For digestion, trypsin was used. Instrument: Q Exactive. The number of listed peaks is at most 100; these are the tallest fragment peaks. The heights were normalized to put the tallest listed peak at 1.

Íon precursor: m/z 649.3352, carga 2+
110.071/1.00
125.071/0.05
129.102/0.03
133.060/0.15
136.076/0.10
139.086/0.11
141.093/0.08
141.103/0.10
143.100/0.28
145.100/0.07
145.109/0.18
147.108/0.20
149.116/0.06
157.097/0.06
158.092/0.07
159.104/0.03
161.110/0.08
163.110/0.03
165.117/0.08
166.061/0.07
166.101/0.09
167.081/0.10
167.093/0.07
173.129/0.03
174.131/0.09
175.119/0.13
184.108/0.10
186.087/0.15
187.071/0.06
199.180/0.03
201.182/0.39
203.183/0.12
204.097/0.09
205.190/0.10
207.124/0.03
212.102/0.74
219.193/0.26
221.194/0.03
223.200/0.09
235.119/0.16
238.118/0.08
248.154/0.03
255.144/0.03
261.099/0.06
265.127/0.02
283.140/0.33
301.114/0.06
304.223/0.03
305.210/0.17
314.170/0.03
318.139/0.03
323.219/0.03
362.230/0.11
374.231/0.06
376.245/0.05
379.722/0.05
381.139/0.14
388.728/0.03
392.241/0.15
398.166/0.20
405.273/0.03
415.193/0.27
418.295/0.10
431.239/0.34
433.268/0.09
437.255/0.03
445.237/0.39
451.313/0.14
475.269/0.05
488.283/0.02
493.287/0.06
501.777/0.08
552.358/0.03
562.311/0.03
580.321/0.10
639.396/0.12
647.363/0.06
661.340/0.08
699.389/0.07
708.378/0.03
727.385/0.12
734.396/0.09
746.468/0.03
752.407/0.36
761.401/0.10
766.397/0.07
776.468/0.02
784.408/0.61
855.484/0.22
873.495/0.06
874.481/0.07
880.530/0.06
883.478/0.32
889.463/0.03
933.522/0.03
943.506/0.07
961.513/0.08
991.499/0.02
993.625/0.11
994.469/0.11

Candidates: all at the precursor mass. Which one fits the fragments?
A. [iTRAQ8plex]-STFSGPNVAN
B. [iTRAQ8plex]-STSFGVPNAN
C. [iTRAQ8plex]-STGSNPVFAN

Answer: B

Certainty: 99%
Fragment annotation: 784.408 = b5, 883.478 = b6, 415.193 = y4, 855.484 = a6, 398.166 = y4-NH3, 305.210 = cleaved tag, 392.241 = b1, 133.060 = y1, 186.087 = y2-H2O, 727.385 = b4, 580.321 = b3, 204.097 = y2, 766.397 = b5-H2O, 699.389 = a4, 187.071 = y2-NH3, 493.287 = b2, 301.114 = y3-NH3, 562.311 = b3-H2O, 318.139 = y3